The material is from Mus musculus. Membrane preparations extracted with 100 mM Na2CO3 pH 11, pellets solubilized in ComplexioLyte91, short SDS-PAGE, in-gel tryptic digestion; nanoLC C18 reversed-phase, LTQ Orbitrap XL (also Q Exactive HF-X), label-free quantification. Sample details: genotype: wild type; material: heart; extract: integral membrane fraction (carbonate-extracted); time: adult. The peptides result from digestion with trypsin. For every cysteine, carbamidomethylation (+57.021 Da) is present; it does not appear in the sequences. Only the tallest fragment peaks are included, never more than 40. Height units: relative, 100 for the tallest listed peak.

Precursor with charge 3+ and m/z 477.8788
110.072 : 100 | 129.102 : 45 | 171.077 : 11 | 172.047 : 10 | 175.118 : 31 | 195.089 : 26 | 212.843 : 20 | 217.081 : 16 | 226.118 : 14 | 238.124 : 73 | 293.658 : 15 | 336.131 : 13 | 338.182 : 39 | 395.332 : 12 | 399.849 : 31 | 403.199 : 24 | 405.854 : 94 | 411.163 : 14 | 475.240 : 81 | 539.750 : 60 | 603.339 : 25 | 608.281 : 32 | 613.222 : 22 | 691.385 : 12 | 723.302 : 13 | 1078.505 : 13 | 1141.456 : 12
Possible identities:
#1 TDHGSESDKHYR (confidence 0.99)
Modified residues: none
Explained intensity: 76%
Bonds covered: 8 of 11
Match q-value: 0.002
Cleavage: one end was not made by the enzyme
Peaks accounted for: imm H (110.07); y1 (175.12); int(HG) (195.09); b2 (217.08); y3++ (238.12); y4-NH3++ (293.66); b3-H2O (336.13); y2 (338.18); y6++ (403.20); y10+++ (405.85); b4 (411.16); y3 (475.24); y9++ (539.75); y4 (603.34); y10++ (608.28); y9 (1078.51)